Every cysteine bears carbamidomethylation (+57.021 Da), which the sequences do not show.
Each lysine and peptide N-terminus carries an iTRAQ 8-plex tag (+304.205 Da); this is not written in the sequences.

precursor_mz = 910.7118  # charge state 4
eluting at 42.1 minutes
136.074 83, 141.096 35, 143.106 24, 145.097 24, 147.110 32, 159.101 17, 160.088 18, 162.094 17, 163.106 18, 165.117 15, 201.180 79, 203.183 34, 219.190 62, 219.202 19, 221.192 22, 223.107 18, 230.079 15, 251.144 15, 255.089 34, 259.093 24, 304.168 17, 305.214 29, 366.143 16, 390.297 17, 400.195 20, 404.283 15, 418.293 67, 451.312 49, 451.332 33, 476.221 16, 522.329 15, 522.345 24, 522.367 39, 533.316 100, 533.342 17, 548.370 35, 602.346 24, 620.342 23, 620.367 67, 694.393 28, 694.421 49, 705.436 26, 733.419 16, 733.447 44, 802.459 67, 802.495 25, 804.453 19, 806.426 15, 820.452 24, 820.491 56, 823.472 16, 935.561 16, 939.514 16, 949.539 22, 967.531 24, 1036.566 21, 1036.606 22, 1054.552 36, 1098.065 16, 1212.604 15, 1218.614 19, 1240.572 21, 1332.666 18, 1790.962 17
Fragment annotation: 451.31 y1 +K, 522.35 y2 +A, 694.39 y4 +GD, 935.56 y6 +LQ, 1790.96 y13, 1098.07 y16^2+ +FEQ, 418.29 b1 +L, 533.32 b2 +D, 620.37 b3 +S, 733.45 b4 +L, 820.45 b5 +S, 967.53 b6 +F, 1054.55 b7 +S, 804.45 y5-H2O, 602.35 b3-H2O, 802.46 b5-H2O, 949.54 b6-H2O, 1036.57 b7-H2O, 390.30 a1, 705.44 a4, 136.07 Y immonium
Rank 1: LDSLSFSYNNFEQDDERNLILQGDAK, very likely
Modified residues: only the fixed ones
Formula: C145[13C]14H247N41[15N]2O54
Theoretical neutral mass: 3638.8314 Da
Error: -3.7 ppm
Cleavages seen: 13 of 25
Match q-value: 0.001
Precursor neutral mass: 3638.818 Da
Peptide ends: one end was not made by the enzyme
Order taken from the database: Y8-N10, F11-Q13, D14-I20, L21-Q22, G23-D24

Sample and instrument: The analysed material came from Arachis hypogaea. The sample: run type: fraction series; material: shell; extract: high-pH reversed-phase peptide fraction; itraq channels: mixed treatment conditions. Proteins were digested with trypsin. The data come from TripleTOF 5600.